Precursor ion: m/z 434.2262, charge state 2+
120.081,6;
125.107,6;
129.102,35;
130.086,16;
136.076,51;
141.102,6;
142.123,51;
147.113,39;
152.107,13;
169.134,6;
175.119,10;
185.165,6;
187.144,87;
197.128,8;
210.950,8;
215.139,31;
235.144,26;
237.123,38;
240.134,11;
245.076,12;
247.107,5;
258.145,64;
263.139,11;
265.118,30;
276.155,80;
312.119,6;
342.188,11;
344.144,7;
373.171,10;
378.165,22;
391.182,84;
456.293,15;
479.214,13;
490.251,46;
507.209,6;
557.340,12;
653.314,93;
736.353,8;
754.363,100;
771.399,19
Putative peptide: ITYVDEK
Probability correct: 99%
Calculated monoisotopic mass: 866.4385 Da | Precursor mass error: -0.8 ppm | Bonds covered: 6 of 6 | Observed mass: 866.438 Da | Order not shown by the fragments: none
Ion assignments: 147.113 [y1], 276.155 [y2], 391.182 [y3], 490.251 [y4], 653.314 [y5], 754.363 [y6], 215.139 [b2], 129.102 [y1-H2O], 130.086 [y1-NH3], 258.145 [y2-H2O], 373.171 [y3-H2O], 736.353 [y6-H2O], 197.128 [b2-H2O], 187.144 [a2], 235.144 [internal-YV-CO], 237.123 [internal-TY-CO], 245.076 [internal-DE], 247.107 [internal-TY-H2O], 263.139 [internal-YV], 265.118 [internal-TY], 344.144 [internal-VDE], 378.165 [internal-YVD], 479.214 [internal-TYVD], 507.209 [internal-YVDE], 136.076 [imm(Y)]

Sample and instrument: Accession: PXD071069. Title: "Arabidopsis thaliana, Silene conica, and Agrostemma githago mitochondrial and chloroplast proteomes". The study asks how loss of mitochondrial tRNA and ribosomal protein genes has reshaped the mitochondrial translation machinery, by comparing proteomes of purified mitochondria, purified chloroplasts and total leaf tissue across flowering plants with different mitochondrial gene content. Two biological replicates were taken per species and sample type. This subset holds the Arabidopsis thaliana purified chloroplast replicates. Digestion: trypsin. Fragmentation: HCD; instrument: Q Exactive HF.